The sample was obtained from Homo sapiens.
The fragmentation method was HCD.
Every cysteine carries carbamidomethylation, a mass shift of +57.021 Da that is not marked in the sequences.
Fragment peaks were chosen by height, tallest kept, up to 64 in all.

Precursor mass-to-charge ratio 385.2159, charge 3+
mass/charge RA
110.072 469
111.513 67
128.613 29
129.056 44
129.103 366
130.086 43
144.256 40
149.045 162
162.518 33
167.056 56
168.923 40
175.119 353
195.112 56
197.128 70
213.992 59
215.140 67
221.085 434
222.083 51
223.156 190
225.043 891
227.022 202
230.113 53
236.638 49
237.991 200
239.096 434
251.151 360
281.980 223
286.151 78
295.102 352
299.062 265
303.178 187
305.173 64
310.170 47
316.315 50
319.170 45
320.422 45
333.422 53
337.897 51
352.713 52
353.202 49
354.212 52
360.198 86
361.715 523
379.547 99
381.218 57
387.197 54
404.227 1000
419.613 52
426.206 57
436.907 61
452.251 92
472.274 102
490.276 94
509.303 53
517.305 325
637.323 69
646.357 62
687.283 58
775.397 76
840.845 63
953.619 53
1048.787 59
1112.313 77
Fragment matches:
  175.119 y1 +R
  303.178 y2 +Q
  404.227 y3 +T
  646.357 y5 +EI
  775.397 y6 +E
  452.251 y7++ +K
  251.151 b2 +HL
  319.170 b5++ +KEE
  286.151 y2-NH3
  387.197 y3-NH3
  490.276 b4-H2O
  223.156 a2
  110.072 immonium H
Assignment: HLKEEITQR, probability 99%
PTMs: none
Formula: C49H84N16O16
Theoretical neutral mass: 1152.6251 Da
Precursor error: +0.6 ppm
Share of listed intensity explained: 32%
Backbone bonds with an ion: 7 of 8
From protein: Kinesin-like protein KIF6 (KIF6, Q6ZMV9)
Protein positions: 605-613